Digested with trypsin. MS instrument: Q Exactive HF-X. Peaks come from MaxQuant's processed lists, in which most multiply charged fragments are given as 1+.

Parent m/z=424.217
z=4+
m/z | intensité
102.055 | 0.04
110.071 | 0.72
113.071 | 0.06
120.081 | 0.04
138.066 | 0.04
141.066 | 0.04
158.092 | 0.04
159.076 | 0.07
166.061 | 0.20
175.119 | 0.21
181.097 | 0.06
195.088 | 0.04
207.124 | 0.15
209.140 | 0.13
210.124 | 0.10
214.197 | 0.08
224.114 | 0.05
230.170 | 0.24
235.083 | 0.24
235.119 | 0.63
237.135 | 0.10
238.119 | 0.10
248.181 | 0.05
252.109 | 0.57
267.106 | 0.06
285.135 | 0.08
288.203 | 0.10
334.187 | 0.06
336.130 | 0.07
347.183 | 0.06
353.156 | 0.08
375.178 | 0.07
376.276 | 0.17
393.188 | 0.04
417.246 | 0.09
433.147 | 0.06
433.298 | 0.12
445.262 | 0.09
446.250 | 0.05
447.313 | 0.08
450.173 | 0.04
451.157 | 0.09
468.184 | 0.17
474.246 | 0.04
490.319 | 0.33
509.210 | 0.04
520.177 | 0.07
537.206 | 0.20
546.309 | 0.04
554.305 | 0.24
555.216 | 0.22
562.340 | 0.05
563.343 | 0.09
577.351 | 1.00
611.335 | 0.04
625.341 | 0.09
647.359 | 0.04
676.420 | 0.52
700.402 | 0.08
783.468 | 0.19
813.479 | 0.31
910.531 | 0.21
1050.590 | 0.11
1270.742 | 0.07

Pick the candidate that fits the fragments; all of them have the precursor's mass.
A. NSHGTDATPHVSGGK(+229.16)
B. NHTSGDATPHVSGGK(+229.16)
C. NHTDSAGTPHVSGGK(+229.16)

C

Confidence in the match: 0.99
Peak labels:
* 110.07 = H immonium
* 141.07 = SA-H2O internal
* 159.08 = SA internal
* 207.12 = PH-CO internal
* 209.14 = HV-CO internal
* 224.11 = a2
* 230.17 = intact tag
* 235.08 = b2-NH3
* 235.12 = PH internal
* 237.14 = HV internal
* 252.11 = b2
* 334.19 = PHV internal
* 336.13 = b3-NH3
* 353.16 = b3
* 376.28 = y1
* 393.19 = GTPH internal
* 433.30 = y2
* 450.17 = b4-H2O
* 451.16 = b4-NH3
* 468.18 = b4
* 490.32 = y3
* 537.21 = b5-H2O
* 555.22 = b5
* 577.35 = y4
* 676.42 = y5
* 813.48 = y6
* 910.53 = y7
* 1050.59 = y9-H2O